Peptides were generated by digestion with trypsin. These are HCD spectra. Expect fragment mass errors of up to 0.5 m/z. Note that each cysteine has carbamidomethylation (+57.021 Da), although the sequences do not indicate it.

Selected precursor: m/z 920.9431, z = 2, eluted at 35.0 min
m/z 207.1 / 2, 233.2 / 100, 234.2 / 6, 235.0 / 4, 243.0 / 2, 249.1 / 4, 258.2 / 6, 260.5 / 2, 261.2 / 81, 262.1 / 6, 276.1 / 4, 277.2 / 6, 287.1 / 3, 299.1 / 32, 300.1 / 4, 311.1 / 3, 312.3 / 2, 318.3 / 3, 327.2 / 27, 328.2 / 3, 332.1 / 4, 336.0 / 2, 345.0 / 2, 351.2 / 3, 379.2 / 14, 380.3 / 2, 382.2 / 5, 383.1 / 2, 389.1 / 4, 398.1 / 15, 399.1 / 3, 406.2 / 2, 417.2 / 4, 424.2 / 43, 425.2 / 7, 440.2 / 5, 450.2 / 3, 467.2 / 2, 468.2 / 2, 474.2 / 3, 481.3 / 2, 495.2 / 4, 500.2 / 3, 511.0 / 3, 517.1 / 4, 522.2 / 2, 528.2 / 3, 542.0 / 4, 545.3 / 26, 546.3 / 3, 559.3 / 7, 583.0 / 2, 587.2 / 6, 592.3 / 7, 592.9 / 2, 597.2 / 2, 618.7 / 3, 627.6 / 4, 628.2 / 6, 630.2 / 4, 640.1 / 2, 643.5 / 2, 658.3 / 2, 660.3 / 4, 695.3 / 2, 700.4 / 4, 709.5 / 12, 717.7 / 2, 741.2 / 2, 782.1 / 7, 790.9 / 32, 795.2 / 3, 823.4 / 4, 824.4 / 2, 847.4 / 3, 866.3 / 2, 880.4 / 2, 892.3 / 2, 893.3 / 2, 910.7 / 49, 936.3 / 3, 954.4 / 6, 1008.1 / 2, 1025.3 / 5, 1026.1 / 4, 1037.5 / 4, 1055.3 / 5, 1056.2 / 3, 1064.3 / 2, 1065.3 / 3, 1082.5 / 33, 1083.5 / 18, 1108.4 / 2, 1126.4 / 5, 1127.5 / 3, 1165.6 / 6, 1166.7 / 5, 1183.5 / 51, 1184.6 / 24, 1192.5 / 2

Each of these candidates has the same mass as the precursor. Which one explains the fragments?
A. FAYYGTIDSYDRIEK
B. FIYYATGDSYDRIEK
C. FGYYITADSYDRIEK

B
Matched b and y ions: 9 for A, 19 for B and 8 for C.

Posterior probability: 0.99
Assigned peaks:
276.1,y2
389.1,y3
545.3,y4
660.3,y5
823.4,y6
910.7,y7
1082.5,y9
1183.5,y10
709.5,y12++
790.9,y13++
261.2,b2
424.2,b3
587.2,b4
658.3,b5
258.2,y2-H2O
1165.6,y10-H2O
406.2,b3-H2O
233.2,a2
559.3,a4
630.2,a5
425.2,b3 13C
546.3,y4 13C
824.4,y6 13C
1083.5,y9 13C
1166.7,y10-H2O 13C
1184.6,y10 13C